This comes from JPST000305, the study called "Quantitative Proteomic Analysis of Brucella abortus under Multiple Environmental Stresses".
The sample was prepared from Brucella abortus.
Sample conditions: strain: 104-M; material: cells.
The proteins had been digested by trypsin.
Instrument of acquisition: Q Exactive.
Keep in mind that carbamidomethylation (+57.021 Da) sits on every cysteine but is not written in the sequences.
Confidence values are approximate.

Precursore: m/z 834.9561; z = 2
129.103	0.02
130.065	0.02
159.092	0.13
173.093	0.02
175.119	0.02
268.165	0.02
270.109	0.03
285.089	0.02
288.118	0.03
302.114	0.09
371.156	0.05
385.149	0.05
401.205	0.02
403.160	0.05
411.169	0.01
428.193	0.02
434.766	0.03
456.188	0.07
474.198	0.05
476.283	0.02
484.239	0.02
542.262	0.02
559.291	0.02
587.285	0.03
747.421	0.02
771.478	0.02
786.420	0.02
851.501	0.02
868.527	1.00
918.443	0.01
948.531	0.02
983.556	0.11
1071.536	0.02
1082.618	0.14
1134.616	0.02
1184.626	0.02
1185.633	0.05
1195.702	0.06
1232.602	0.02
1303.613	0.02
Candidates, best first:
  WDTAIVDPPVVITSR 99%
Chemical formula: C76H121N19O23
Calculated mass: 1667.8883 Da
Intensity explained: 83%
Bond coverage: 9 of 14
Protein: Anthranilate synthase (trpE, Q57BU9)
Residues: 62-76
Measured neutral mass: 1667.898 Da
Peaks accounted for: 159.092 imm W; 173.093 int(TA); 175.119 y1; 270.109 int(DTA-18); 288.118 int(DTA); 302.114 b2; 385.149 b3-18; 401.205 int(DTAI); 403.160 b3; 434.766 y8^2; 456.188 b4-18; 474.198 b4; 476.283 y4; 559.291 a5; 587.285 b5; 771.478 y7; 851.501 y8-17; 868.527 y8; 983.556 y9; 1082.618 y10; 1195.702 y11